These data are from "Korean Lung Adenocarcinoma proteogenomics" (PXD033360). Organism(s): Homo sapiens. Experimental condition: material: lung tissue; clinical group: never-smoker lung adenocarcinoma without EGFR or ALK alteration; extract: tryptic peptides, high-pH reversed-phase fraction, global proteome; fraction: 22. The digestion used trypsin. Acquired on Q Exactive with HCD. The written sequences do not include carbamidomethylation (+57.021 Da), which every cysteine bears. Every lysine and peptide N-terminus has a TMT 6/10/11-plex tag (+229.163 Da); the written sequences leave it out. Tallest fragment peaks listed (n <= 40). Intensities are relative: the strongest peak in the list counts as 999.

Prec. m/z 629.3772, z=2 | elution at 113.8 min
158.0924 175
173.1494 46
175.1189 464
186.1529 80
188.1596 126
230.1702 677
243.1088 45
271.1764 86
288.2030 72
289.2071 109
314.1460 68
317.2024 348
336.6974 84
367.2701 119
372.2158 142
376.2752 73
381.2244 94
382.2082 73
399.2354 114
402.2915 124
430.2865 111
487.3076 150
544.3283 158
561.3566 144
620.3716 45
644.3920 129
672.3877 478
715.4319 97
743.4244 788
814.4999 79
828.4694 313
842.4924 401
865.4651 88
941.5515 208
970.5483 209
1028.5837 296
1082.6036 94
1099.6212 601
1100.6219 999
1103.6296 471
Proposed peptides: {"SLGGQAVQIR": "confident, 99%"}
Chemical formula: C51[13C]4H97N16[15N]O16
Protein match: Scinderin (SCIN, Q9Y6U3)
Residues the ladder does not order: none
Peak assignments: 175.1189 y(1) | 288.2030 y(2) | 828.4694 y(8) | 941.5515 y(9) | 317.2024 b(1) | 430.2865 b(2) | 487.3076 b(3) | 544.3283 b(4) | 672.3877 b(5) | 743.4244 b(6) | 842.4924 b(7) | 970.5483 b(8) | 158.0924 y(1)-NH3 | 271.1764 y(2)-NH3 | 399.2354 y(3)-NH3 | 289.2071 a(1) | 402.2915 a(2) | 644.3920 a(5) | 715.4319 a(6) | 814.4999 a(7) | 620.3716 precursor-H2O^2 | 243.1088 internal GGQ | 314.1460 internal GGQA | 230.1702 intact tag